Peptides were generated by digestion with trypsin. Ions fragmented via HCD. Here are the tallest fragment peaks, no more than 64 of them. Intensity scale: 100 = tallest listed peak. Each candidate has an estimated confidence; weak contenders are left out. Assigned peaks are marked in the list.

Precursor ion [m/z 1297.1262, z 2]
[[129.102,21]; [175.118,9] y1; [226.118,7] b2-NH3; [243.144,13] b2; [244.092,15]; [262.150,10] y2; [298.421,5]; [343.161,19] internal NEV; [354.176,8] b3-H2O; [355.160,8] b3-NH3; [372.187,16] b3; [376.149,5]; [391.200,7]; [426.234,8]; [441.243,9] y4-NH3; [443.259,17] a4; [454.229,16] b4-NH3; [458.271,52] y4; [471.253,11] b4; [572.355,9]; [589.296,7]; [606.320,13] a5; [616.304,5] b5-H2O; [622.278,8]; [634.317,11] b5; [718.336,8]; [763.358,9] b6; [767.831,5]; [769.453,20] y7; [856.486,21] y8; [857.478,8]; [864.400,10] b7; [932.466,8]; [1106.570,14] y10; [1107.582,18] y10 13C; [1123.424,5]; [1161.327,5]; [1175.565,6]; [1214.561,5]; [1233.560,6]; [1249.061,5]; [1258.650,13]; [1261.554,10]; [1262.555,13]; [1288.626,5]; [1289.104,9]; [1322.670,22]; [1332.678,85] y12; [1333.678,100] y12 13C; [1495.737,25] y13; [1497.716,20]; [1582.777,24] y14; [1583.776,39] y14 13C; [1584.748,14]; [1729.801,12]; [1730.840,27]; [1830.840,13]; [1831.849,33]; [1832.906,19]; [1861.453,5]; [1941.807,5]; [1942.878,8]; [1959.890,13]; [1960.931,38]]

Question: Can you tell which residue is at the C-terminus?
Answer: Arginine, symbol R.

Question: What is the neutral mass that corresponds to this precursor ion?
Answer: Using (m/z − 1.00728) × 2, the mass is 2592.238 Da.

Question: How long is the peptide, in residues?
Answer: 22 residues long.

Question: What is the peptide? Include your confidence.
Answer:
1. KNEVYETFSYPESYSPTLPVSR, probability 99%

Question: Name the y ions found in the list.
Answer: y1, y2, y4, y7, y8, y10, y12, y13 and y14.

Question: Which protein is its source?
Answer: Sex comb on midleg-like protein 1 (SCML1, Q9UN30), residues 124 to 145.

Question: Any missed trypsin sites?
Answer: Missed after K1; count 1.